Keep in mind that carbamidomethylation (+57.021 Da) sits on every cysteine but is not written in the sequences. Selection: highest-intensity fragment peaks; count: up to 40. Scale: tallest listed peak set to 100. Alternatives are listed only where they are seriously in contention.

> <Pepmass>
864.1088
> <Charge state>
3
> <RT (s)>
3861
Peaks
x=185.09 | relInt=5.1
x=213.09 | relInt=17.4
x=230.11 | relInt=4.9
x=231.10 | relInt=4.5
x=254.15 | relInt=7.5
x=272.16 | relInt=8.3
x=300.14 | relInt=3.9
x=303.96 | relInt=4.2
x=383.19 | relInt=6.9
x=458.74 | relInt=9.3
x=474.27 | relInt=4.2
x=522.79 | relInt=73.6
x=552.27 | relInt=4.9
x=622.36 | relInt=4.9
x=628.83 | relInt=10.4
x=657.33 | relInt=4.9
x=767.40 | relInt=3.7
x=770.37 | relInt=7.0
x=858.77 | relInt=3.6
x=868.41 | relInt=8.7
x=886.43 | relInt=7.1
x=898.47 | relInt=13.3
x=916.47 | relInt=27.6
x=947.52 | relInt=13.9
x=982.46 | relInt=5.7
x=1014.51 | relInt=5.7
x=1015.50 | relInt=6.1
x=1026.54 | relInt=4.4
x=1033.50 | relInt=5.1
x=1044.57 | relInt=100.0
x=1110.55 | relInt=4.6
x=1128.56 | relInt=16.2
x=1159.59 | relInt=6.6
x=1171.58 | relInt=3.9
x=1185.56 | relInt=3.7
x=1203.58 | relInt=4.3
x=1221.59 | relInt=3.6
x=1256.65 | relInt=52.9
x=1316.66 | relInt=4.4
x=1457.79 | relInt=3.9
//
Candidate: GLTEQQTQFTSLPDPPEVEFAKK
Est. probability: 90%
PTMs: none
Calculated monoisotopic mass: 2589.2962 Da
Identified fragments: internal PD-CO at 185.09 | internal PD at 213.09 | internal QT at 230.11 | internal TE at 231.10 | b3-H2O at 254.15 | b3 at 272.16 | b4-H2O at 383.19 | y8^2+ at 474.27 | y9^2+ at 522.79 | internal PPEVE at 552.27 | y5 at 622.36 | y11^2+ at 628.83 | b6 at 657.33 | b8-H2O at 868.41 | b8 at 886.43 | y8 at 947.52 | b9-H2O at 1015.50 | b9 at 1033.50 | y9 at 1044.57 | y10 at 1159.59 | b11-H2O at 1203.58 | b11 at 1221.59 | y11 at 1256.65 | b12-H2O at 1316.66

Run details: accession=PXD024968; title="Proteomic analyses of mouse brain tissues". Taxonomy: Mus musculus. Digestion of the proteins employed trypsin. Setup: Q Exactive HF, HCD.